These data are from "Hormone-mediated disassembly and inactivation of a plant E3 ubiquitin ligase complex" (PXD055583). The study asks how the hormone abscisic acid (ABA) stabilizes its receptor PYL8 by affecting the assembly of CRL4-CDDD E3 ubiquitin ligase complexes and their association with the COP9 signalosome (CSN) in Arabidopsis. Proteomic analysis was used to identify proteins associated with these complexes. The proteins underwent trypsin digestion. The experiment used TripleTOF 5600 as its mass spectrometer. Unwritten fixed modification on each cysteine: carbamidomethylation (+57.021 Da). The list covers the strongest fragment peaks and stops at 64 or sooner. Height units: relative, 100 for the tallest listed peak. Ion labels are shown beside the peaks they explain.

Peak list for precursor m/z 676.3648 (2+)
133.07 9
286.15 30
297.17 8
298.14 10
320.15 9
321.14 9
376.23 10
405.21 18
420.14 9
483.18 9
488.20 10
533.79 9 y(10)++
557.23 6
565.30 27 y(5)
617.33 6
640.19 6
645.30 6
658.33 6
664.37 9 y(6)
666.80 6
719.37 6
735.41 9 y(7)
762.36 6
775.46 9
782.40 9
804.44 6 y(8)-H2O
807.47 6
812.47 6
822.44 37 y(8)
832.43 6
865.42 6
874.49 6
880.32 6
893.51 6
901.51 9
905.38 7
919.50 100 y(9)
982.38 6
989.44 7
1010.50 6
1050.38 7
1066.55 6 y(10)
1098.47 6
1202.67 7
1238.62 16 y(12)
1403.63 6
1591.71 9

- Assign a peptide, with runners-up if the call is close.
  {"LGDFPSAVAVYGR": "very high"}

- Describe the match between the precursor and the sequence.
  The mass error is +16.2 ppm, as the calculated m/z is 676.3539.

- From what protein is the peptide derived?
  Pentatricopeptide repeat-containing protein At2g41080 (PCMP-H29, Q8S9M4), residues 92 to 104 (other genes whose proteins hold it: 1).